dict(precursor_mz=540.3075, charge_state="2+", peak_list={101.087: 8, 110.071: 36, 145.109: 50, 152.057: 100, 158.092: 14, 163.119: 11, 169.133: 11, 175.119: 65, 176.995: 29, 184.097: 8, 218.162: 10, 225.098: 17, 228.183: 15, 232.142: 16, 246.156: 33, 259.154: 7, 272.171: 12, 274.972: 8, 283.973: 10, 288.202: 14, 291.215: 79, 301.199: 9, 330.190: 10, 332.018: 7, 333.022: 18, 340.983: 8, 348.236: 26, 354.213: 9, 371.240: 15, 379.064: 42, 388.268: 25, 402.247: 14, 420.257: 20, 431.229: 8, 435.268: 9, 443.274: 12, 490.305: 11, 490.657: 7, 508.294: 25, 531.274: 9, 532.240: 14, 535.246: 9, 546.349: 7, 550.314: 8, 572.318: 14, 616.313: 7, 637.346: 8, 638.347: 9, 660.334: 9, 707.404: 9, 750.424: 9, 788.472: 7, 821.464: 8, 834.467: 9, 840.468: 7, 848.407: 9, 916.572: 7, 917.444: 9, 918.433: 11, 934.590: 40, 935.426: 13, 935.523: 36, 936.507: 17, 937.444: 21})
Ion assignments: 175.12 [y1] | 145.11 [whole tag] | 110.07 [imm. H] | 508.29 [y4] | 371.24 [y3] | 572.32 [b4] | 158.09 [y1-NH3] | 443.27 [b3] | 330.19 [b2] | 750.42 [y6] | 354.21 [y3-NH3] | 821.46 [y7] | 637.35 [y5] | 259.15 [b1]
Sequence: (itraq4)-NAIEHPVR (very strong, 99%)
Monoisotopic mass: 1078.6005 Da; Error: -0.1 ppm; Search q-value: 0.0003; Protein match: Transmembrane 9 superfamily member 2 (Tm9sf2, P58021); Order taken from the database: P6-V7

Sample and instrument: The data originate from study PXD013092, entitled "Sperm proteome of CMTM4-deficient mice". This sample is of Mus musculus origin. Recorded for this sample: material: sperm; itraq mix: Cmtm4 knockout and wild type. The proteins underwent trypsin digestion. These spectra were measured on Q Exactive.